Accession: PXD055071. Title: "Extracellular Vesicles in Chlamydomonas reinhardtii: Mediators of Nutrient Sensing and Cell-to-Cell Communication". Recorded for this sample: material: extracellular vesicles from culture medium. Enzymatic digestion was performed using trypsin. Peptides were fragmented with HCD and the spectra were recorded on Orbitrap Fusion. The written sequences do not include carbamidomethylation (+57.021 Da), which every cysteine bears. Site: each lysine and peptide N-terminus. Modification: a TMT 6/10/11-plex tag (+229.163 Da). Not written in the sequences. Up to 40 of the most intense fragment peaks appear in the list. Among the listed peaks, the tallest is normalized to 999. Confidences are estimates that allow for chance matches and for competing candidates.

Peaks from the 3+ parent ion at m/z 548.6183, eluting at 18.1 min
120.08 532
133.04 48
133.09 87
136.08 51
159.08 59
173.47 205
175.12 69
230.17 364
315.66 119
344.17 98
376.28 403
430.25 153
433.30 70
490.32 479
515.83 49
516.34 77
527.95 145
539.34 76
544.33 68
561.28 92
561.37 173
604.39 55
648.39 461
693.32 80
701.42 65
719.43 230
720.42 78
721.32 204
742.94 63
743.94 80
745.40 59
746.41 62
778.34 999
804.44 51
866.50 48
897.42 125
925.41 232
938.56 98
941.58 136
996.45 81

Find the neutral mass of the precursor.
Multiplying (m/z − 1.00728) by 3 gives a neutral mass of 1642.833 Da.

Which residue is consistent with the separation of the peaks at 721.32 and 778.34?
The interval measures 57.02 and matches glycine (G), residue mass 57.02.

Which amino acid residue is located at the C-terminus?
K (lysine).

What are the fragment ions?
y1 +K at 376.28; y2 +N at 490.32; y4 +SA at 648.39; y5 +A at 719.43; b2 +AE at 430.25; b4 +MC at 721.32; b5 +G at 778.34; b6 +F at 925.41; b7 +A at 996.45; y3-17 at 544.33; a4 at 693.32; a6 at 897.42; internal AS at 159.08; immonium F at 120.08; immonium C(cam) at 133.04; tag ion at 230.17

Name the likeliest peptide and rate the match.
AEMCGFASANK
Reliability: 90%

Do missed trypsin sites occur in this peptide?
No, none.

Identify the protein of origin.
WSC domain-containing protein (CHLRE_10g427800v5, A0A2K3D9L8), residues 854 to 864.

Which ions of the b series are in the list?
b2, b4, b5, b6 and b7.